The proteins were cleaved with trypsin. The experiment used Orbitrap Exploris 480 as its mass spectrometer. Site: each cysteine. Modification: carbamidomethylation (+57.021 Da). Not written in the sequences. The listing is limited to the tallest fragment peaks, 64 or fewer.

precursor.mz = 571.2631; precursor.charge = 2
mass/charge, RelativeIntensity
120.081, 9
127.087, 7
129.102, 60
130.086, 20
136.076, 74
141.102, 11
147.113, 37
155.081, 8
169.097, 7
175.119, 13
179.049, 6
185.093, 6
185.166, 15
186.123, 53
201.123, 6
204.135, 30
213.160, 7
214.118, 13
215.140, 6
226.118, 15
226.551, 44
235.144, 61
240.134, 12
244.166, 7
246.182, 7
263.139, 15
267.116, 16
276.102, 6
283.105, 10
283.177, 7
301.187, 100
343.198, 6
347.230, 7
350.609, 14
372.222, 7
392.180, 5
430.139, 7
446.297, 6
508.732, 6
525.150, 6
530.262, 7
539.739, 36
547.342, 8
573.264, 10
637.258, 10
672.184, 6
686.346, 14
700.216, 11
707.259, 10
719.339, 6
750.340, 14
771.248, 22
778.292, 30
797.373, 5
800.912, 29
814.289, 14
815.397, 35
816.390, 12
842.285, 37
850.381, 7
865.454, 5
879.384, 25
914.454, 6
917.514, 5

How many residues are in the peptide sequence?
9 residues in total.

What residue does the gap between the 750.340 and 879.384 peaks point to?
With a residue mass of 129.043, glutamate (E) matches the gap of 129.044.

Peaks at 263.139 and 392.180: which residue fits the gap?
The distance between the peaks is 129.041, which fits the residue mass of glutamate (E), 129.043.

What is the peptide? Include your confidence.
YVEIEEGM[Oxidation]R
Est. probability: 0.99

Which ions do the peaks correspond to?
  136.076 imm(Y)
  175.119 y_1
  235.144 a_2
  263.139 b_2
  392.180 b_3
  573.264 y_5-CH4SO
  637.258 y_5
  686.346 y_6-CH4SO
  750.340 y_6
  879.384 y_7
  914.454 y_8-CH4SO

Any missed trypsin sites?
No site was missed.

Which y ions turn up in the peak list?
y1, y5, y6 and y7.

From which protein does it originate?
Phosphoribosylformylglycinamidine cyclo-ligase (Ferpe_1969, H9UES4), residues 281 to 289.